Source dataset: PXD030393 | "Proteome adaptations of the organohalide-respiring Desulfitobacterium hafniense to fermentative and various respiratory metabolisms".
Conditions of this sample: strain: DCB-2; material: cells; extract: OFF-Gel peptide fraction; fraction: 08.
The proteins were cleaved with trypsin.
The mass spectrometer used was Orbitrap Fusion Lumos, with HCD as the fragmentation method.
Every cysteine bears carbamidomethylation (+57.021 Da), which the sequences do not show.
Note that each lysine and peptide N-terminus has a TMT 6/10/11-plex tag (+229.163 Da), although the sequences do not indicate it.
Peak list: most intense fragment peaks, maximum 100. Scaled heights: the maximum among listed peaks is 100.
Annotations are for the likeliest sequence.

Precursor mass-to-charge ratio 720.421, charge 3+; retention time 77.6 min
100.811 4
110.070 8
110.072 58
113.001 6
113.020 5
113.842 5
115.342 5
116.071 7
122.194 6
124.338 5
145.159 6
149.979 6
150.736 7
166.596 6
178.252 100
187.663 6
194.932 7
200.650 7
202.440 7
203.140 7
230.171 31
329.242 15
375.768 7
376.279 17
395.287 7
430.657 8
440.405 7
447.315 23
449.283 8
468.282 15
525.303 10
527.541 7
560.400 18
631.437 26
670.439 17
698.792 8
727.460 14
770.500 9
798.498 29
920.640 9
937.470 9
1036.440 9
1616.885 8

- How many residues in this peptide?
  Residue count: 17.

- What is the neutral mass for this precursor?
  Computed: 2158.241 Da. Method: (m/z − 1.00728) × 3.

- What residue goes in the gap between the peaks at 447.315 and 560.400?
  Gap 113.085: leucine or isoleucine (L/I), residue mass 113.084.

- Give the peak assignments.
  y1+ +K at 376.28, y2+ +A at 447.32, y3+ +L at 560.40, y4+ +A at 631.44, b1+ +V at 329.24, b4+ +LID at 670.44, b5+ +G at 727.46, b6+ +A at 798.50, b7++ +H at 468.28, b8++ +N at 525.30, a6+ at 770.50, H immonium at 110.07, tag ion at 230.17

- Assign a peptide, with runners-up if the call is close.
  VLIDGAHNVDGAHALAK
Posterior probability: 99%